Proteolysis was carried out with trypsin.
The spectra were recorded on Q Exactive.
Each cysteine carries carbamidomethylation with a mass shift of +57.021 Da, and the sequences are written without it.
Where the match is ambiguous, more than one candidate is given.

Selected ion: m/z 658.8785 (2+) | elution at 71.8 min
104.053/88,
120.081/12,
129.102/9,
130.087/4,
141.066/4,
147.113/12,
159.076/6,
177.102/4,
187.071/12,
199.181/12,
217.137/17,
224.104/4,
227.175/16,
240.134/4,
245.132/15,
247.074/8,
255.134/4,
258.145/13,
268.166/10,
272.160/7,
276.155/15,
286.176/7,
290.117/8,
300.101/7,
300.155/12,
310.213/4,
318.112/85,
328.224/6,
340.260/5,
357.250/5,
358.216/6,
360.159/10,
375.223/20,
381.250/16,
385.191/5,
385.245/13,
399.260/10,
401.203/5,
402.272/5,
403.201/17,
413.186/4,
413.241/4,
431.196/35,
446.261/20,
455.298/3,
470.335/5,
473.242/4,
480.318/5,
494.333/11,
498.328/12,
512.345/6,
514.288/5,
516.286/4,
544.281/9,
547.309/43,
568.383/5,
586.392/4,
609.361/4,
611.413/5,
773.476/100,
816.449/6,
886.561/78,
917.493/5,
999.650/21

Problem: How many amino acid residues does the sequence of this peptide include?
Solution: Length: 12 residues.

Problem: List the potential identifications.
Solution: ADMLIILTAVEK (99%)

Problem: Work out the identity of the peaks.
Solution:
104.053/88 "imm. M",
120.081/12 "none",
129.102/9 "y1-H2O",
130.087/4 "y1-NH3",
141.066/4 "none",
147.113/12 "y1",
159.076/6 "a2",
177.102/4 "none",
187.071/12 "b2",
199.181/12 "int. LI-CO",
217.137/17 "int. ML-CO",
224.104/4 "none",
227.175/16 "int. LI",
240.134/4 "none",
245.132/15 "int. ML",
247.074/8 "int. DM",
255.134/4 "none",
258.145/13 "y2-H2O",
268.166/10 "int. LTA-H2O",
272.160/7 "int. TAV",
276.155/15 "y2",
286.176/7 "int. LTA",
290.117/8 "a3",
300.101/7 "b3-H2O",
300.155/12 "int. AVE",
310.213/4 "int. ILT-H2O",
318.112/85 "b3",
328.224/6 "int. ILT",
340.260/5 "int. LII",
357.250/5 "none",
358.216/6 "int. MLI",
360.159/10 "int. DML",
375.223/20 "y3",
381.250/16 "none",
385.191/5 "none",
385.245/13 "int. LTAV",
399.260/10 "int. ILTA",
401.203/5 "int. TAVE",
402.272/5 "none",
403.201/17 "a4",
413.186/4 "b4-H2O",
413.241/4 "none",
431.196/35 "b4",
446.261/20 "y4",
455.298/3 "none",
470.335/5 "none",
473.242/4 "int. DMLI",
480.318/5 "none",
494.333/11 "none",
498.328/12 "none",
512.345/6 "none",
514.288/5 "none",
516.286/4 "a5",
544.281/9 "b5",
547.309/43 "y5",
568.383/5 "none",
586.392/4 "none",
609.361/4 "none",
611.413/5 "none",
773.476/100 "y7",
816.449/6 "none",
886.561/78 "y8",
917.493/5 "none",
999.650/21 "y9"